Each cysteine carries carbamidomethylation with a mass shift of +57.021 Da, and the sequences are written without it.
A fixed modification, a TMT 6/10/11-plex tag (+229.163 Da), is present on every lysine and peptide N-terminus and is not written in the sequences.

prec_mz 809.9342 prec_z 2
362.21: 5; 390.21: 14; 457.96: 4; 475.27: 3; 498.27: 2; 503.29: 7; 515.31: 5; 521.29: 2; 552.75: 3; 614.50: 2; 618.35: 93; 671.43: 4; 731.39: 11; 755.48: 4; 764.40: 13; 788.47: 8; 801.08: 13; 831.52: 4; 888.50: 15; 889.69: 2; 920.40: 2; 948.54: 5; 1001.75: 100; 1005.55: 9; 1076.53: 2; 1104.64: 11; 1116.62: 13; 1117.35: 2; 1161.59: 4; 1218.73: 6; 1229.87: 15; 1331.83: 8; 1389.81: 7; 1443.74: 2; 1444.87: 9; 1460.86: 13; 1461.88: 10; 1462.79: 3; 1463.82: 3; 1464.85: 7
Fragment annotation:
- a(1), 362.21
- b(1), 390.21
- a(2), 475.27
- y(5)-NH3, 498.27
- b(2), 503.29
- y(5), 515.31
- y(6), 614.50
- b(3), 618.35
- y(7), 671.43
- b(4), 731.39
- b(5), 788.47
- precursor-H2O 2+, 801.08
- y(8), 831.52
- y(9), 888.50
- y(9) M+1, 889.69
- b(6), 948.54
- y(10), 1001.75
- b(7), 1005.55
- a(8), 1076.53
- b(8), 1104.64
- y(11), 1116.62
- b(9), 1161.59
- b(10), 1218.73
- y(12), 1229.87
- b(11), 1331.83
- b(12), 1444.87
Putative peptide: CLDLGCGVGGLLR (99%)
Error: +0.3 ppm | Share of listed intensity explained: 83% | Bond coverage: 12 of 12 | Source protein: Sterol 4-C-methyltransferase strm-1 (PAPYR_9081, A0ABQ8UBX8) | Species: Paratrimastix pyriformis

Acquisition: The sample is from Paratrimastix pyriformis. Experimental condition: material: cells; tmt channels: differential centrifugation subcellular fractions (LOPIT). The sample was digested using trypsin. Fragment spectra were generated by CID and measured on Orbitrap Fusion. MS2 resolution: low (0.5 m/z tolerance).